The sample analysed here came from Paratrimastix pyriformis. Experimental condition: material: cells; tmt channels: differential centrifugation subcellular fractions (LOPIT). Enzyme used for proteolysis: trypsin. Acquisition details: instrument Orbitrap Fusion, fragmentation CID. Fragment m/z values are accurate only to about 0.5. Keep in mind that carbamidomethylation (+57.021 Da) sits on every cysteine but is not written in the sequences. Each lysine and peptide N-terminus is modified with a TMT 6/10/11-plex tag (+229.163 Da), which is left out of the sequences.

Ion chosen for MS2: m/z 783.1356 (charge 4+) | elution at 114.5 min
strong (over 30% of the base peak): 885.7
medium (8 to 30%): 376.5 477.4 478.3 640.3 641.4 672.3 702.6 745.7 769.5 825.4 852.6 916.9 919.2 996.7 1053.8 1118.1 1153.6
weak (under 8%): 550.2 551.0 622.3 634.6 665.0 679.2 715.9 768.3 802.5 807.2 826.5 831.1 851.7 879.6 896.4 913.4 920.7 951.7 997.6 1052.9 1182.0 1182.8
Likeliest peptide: LAAFCHAVEQSCVECIEAGQYTK (0.99)
Mods: only the fixed ones; Cleavages seen: 12 of 22; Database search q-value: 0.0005; Neutral mass: 3128.513 Da; Order not fixed by the main ion series: L1-V8, Q10-C12, V13-E14
Fragment assignments: 376.5 (y(1)) | 477.4 (y(2)) | 478.3 (y(2) 13C) | 550.2 (b(8)^2+) | 622.3 (y(3)-H2O) | 640.3 (y(3)) | 641.4 (y(3) 13C) | 768.3 (y(4)) | 802.5 (b(12)^2+) | 825.4 (y(5)) | 826.5 (y(5) 13C) | 896.4 (y(6)) | 916.9 (b(14)^2+) | 951.7 (y(14)^2+) | 996.7 (b(15)^2+) | 1052.9 (b(16)^2+)